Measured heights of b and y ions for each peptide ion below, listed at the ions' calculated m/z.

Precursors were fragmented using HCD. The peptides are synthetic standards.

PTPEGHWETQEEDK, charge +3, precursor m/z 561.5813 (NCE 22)
(147.113,1)[y1]  (199.108,21)[b2]  (262.140,2)[y2]  (310.145,1)[b6^2]  (391.182,1)[y3]  (403.185,2)[b7^2]  (425.203,1)[b4]  (467.706,1)[b8^2]
(532.730,2)[y8^2]  (601.260,1)[y9^2]  (619.283,2)[b6]  (629.770,2)[y10^2]  (694.292,1)[y11^2]  (711.302,2)[b12^2]  (742.818,100)[y12^2]  (768.815,1)[b13^2]
(793.342,7)[y13^2]  (878.374,2)[y7]  (1064.453,1)[y8]

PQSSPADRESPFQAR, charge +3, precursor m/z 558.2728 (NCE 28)
(175.119,1)[y1]  (226.119,17)[b2]  (309.672,1)[y5^2]  (313.151,3)[b3]  (374.215,1)[y3]  (400.183,1)[b4]  (420.204,1)[b8^2]  (484.725,1)[b9^2]
(495.759,7)[y8^2]  (521.283,1)[y4]  (528.241,1)[b10^2]  (553.273,6)[y9^2]  (588.791,1)[y10^2]  (618.336,2)[y5]  (637.318,13)[y11^2]  (650.302,1)[b12^2]
(680.834,13)[y12^2]  (683.299,1)[b7]  (705.368,1)[y6]  (714.331,1)[b13^2]  (724.350,100)[y13^2]  (749.850,1)[b14^2]  (788.379,37)[y14^2]  (834.410,1)[y7]

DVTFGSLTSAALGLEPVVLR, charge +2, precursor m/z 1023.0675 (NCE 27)
(175.119,12)[y1]  (288.203,8)[y2]  (316.150,9)[b3]  (387.271,10)[y3]  (583.393,56)[y5]  (712.435,38)[y6]  (720.356,12)[b7]  (825.519,15)[y7]
(882.541,100)[y8]  (995.625,51)[y9]  (1050.510,10)[b11]  (1066.662,54)[y10]  (1137.699,28)[y11]  (1224.731,48)[y12]  (1325.779,63)[y13]  (1438.863,13)[y14]
(1582.916,11)[y16]

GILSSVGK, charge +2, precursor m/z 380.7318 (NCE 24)
(147.113,4)[y1]  (171.113,77)[b2]  (204.134,9)[y2]  (284.197,4)[b3]  (295.679,10)[y6^2]  (303.203,3)[y3]  (390.235,11)[y4]  (477.267,40)[y5]
(590.351,100)[y6]

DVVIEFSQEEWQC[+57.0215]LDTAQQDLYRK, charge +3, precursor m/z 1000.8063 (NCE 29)
(215.103,96)[b2]  (303.214,8)[y2]  (314.171,100)[b3]  (427.255,20)[b4]  (466.277,7)[y3]  (556.298,13)[b5]  (561.799,4)[y9^2]  (579.361,20)[y4]
(619.312,5)[y10^2]  (694.388,14)[y5]  (755.870,8)[y12^2]  (819.899,7)[y13^2]  (822.447,13)[y6]  (912.939,20)[y14^2]  (950.505,17)[y7]  (977.460,18)[y15^2]
(1021.543,13)[y8]  (1041.981,24)[y16^2]  (1106.010,16)[y17^2]  (1122.590,32)[y9]  (1149.526,50)[y18^2]  (1176.542,3)[b10]  (1223.061,52)[y19^2]  (1237.617,22)[y10]
(1287.582,54)[y20^2]  (1344.124,32)[y21^2]  (1350.701,15)[y11]  (1393.658,9)[y22^2]  (1510.732,19)[y12]  (1638.790,7)[y13]  (1824.870,5)[y14]

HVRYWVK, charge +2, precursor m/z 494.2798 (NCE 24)
(147.113,72)[y1]  (237.135,11)[b2]  (246.181,17)[y2]  (371.693,14)[b5^2]  (421.227,100)[b6^2]  (556.299,8)[b4]  (595.324,7)[y4]  (742.378,29)[b5]
(751.425,23)[y5]  (841.447,85)[b6]  (850.493,16)[y6]

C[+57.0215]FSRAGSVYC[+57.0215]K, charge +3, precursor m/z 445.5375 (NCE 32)
(147.113,51)[y1]  (276.123,4)[b4^2]  (307.143,73)[y2]  (340.153,5)[b6^2]  (470.207,63)[y3]  (470.737,7)[y8^2]  (514.253,100)[y9^2]  (569.275,12)[y4]
(587.787,58)[y10^2]  (656.307,8)[y5]  (679.298,5)[b6]  (713.329,7)[y6]  (766.330,12)[b7]  (784.366,7)[y7]  (865.398,13)[b8]  (1028.462,10)[b9]

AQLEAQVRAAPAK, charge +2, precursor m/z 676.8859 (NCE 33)
(147.113,22)[y1]  (200.103,100)[b2]  (218.150,9)[y2]  (313.187,19)[b3]  (315.203,50)[y3]  (386.240,6)[y4]  (442.230,7)[b4]  (456.275,7)[y9^2]
(457.277,3)[y5]  (484.270,2)[b9^2]  (513.267,5)[b5]  (519.788,2)[b10^2]  (520.796,7)[y10^2]  (568.315,3)[b11^2]  (577.338,28)[y11^2]  (613.378,14)[y6]
(641.367,8)[y12^2]  (712.446,16)[y7]  (840.505,27)[y8]  (896.495,7)[b8]  (911.542,51)[y9]  (967.532,7)[b9]  (1038.569,48)[b10]  (1040.585,60)[y10]
(1135.622,2)[b11]  (1153.669,71)[y11]  (1206.659,11)[b12]

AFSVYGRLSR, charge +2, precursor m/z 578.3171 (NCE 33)
(175.119,100)[y1]  (219.113,76)[b2]  (262.151,13)[y2]  (294.682,6)[y5^2]  (306.145,67)[b3]  (375.235,12)[y3]  (376.214,14)[y6^2]  (391.203,4)[b7^2]
(405.213,10)[b4]  (425.748,16)[y7^2]  (469.264,62)[y8^2]  (542.799,44)[y9^2]  (588.358,17)[y5]  (751.421,25)[y6]  (781.399,20)[b7]  (850.489,6)[y7]
(937.521,43)[y8]  (981.515,42)[b9]